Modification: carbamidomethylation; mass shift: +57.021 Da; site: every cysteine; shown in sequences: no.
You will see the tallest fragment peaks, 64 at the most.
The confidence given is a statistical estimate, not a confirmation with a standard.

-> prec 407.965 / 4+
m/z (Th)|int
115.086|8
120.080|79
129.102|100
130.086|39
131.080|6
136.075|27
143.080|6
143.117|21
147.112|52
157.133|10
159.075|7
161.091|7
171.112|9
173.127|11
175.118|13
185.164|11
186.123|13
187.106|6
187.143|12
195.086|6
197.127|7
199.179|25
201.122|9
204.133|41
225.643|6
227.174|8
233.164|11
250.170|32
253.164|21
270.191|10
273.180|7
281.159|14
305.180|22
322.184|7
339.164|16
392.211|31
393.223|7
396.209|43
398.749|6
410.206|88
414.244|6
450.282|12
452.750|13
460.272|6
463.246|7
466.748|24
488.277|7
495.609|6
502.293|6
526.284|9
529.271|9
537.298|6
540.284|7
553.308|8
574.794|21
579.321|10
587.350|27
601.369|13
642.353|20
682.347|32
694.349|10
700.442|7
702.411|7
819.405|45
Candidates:
1. IRPGQ(deam)EHIFSASTGK: probable
Neutral mass: 1627.831 Da
Ion assignments: 129.102 (y1-H2O), 410.206 (b7^2+), 120.080 (immonium F), 147.112 (y1), 819.405 (b7), 204.133 (y2), 130.086 (y1-NH3), 682.347 (b6), 392.211 (y4), 466.748 (b8^2+), 305.180 (y3), 574.794 (b10-H2O^2+), 253.164 (b2-NH3), 186.123 (y2-H2O), 175.118 (b3-H2O^2+), 270.191 (b2), 553.308 (b5), 463.246 (y5), 159.075 (int(SA)), 540.284 (b9^2+), 131.080 (int(SA-CO)), 187.106 (y2-NH3)

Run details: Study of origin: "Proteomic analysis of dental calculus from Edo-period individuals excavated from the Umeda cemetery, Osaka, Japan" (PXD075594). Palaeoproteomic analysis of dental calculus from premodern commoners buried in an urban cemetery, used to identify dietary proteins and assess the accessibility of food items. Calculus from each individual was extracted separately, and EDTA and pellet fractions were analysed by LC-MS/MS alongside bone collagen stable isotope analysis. Sample conditions: organism: Homo sapiens; material: dental calculus (archaeological). Protease used: trypsin. Precursors were fragmented using HCD; instrument: Q Exactive Plus.